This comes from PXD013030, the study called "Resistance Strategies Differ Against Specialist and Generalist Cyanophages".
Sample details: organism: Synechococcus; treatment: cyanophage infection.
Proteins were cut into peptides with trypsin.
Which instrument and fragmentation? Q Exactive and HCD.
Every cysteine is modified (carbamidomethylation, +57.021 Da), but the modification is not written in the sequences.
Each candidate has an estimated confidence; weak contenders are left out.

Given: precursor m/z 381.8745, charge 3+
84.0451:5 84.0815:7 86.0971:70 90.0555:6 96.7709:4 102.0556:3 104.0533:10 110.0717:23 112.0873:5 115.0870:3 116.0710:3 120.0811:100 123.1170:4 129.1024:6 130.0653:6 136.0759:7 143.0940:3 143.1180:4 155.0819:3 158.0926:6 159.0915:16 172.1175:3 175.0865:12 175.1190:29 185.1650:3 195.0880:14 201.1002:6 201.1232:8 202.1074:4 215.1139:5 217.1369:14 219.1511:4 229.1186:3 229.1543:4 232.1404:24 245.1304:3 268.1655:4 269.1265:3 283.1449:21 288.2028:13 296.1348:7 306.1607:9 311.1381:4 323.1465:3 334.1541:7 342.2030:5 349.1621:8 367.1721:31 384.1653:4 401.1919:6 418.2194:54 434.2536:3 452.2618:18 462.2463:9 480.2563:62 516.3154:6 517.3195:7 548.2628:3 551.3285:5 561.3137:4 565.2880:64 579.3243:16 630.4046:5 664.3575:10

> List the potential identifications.
HGTALVFWGR (confidence 99%)

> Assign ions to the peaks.
175.1190 [y1], 232.1404 [y2], 418.2194 [y3], 565.2880 [y4], 283.1449 [y4^2], 664.3575 [y5], 195.0880 [b2], 296.1348 [b3], 367.1721 [b4], 480.2563 [b5], 579.3243 [b6], 158.0926 [y1-17], 215.1139 [y2-17], 401.1919 [y3-17], 201.1002 [y3-17^2], 548.2628 [y4-17], 349.1621 [b4-18], 175.0865 [b4-18^2], 462.2463 [b5-18], 561.3137 [b6-18], 452.2618 [a5], 551.3285 [a6], 306.1607 [internal-FW-28], 334.1541 [internal-FW], 86.0971 [immonium L/I], 110.0717 [immonium H], 112.0873 [immonium R-17], 120.0811 [immonium F], 159.0915 [immonium W]

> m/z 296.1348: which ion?
At m/z 296.1348 the ion is b3, which denotes the first 3 residues (HGT), charge 1+.